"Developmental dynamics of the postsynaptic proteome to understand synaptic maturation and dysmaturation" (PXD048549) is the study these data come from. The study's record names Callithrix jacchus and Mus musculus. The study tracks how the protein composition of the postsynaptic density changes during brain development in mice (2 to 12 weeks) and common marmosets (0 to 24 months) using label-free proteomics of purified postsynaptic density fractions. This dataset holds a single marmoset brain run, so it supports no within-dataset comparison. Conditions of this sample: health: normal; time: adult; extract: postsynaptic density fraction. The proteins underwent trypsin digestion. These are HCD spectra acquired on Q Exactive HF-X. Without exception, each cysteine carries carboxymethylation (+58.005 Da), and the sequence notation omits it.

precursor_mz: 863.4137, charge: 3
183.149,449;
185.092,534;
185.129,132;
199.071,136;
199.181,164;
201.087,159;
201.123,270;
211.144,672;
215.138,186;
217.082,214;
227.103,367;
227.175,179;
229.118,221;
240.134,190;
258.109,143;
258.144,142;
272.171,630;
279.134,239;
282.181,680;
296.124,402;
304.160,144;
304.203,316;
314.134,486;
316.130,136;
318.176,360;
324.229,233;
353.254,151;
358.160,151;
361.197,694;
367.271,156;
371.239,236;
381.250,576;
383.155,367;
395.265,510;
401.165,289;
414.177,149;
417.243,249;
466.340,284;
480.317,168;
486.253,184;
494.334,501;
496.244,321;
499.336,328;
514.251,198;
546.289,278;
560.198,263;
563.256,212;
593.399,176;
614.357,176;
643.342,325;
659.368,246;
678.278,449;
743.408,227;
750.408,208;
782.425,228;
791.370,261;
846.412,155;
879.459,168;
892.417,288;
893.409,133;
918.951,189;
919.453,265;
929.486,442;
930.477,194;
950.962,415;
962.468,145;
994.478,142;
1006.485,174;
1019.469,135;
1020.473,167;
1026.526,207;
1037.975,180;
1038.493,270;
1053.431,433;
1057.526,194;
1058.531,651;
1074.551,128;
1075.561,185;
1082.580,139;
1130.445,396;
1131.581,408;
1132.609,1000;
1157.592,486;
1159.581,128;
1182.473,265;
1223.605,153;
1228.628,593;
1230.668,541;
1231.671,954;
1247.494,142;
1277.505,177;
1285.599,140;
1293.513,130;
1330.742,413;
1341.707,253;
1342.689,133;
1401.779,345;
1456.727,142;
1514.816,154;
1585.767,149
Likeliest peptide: SPESLSSPAM[Oxidation]EDIAVEWEDKVPR
Estimated confidence: 0.99
Close rivals: n/a
Modified residues: oxidation on M10; Calculated mass: 2587.2112 Da; Share of listed intensity explained: 30%; Species: Callithrix jacchus; Residues the ladder does not order: S1-P2, P8-M10, P22-R23
What each peak is:
| m/z | ion |
|---|---|
| 1058.531 | y8 |
| 272.171 | y2 |
| 1228.628 | y10 |
| 185.092 | b2 |
| 314.134 | b3 |
| 1157.592 | y9 |
| 929.486 | y7 |
| 950.962 | y16(2+) |
| 296.124 | b3-H2O |
| 383.155 | b4-H2O |
| 499.336 | y4 |
| 496.244 | b5-H2O |
| 401.165 | b4 |
| 560.198 | int(EWED) |
| 1341.707 | y11 |
| 371.239 | y3 |
| 743.408 | y6 |
| 514.251 | b5 |
| 486.253 | a5 |
| 1037.975 | y18(2+) |
| 614.357 | y5 |
| 358.160 | int(EDI) |
| 1585.767 | y13 |
| 962.468 | y17-CH4SO(2+) |
| 994.478 | y17(2+) |
| 1456.727 | y12 |
| 1247.494 | b12 |
| 316.130 | int(PAM[Oxidation]) |
Probably co-isolated: LPLAVVGSNTIIEVNGK, 2+, precursor 862.50. Ions: b2 211.144, y3 318.176, b3 324.229, b4 395.265, y4 417.243, b5 494.334, y5 546.289, b6 593.399, y6 659.368, y12 1230.668